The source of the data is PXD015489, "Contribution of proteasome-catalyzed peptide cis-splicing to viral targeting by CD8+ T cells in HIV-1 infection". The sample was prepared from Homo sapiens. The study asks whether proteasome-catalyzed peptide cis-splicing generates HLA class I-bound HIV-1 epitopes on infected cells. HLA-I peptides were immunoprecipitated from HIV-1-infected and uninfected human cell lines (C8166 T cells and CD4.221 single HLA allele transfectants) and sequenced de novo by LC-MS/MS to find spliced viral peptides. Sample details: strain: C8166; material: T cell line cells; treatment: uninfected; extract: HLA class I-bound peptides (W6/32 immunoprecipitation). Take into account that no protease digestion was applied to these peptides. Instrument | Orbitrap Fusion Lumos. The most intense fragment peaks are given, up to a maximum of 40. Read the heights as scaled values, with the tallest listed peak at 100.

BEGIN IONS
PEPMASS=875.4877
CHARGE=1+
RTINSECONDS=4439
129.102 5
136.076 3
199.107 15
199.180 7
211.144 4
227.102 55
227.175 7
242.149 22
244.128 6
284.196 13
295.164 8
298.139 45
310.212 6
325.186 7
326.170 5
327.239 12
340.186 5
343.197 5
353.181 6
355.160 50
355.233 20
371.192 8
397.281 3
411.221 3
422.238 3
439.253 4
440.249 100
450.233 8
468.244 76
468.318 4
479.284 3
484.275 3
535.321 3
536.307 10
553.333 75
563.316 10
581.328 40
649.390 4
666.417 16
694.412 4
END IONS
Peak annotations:
136.076 → Y immonium
199.107 → a2
199.180 → int. LL-CO
227.102 → b2
227.175 → int. LL
242.149 → int. AGL
284.196 → int. GLL
295.164 → y2
298.139 → b3
355.160 → b4
355.233 → int. AGLL
371.192 → int. EAGL
397.281 → int. GLLL
440.249 → a5
450.233 → b5-H2O
468.244 → b5
553.333 → a6
563.316 → b6-H2O
581.328 → b6
649.390 → y6
666.417 → a7
694.412 → b7
Peptide: PEAGLLLY
Reliability: probable, 90%
Lower-ranked matches: n/a
PTMs: none
Chemical formula: C42H66N8O12
Calculated mass: 874.4800 Da
Neutral mass: 874.480 Da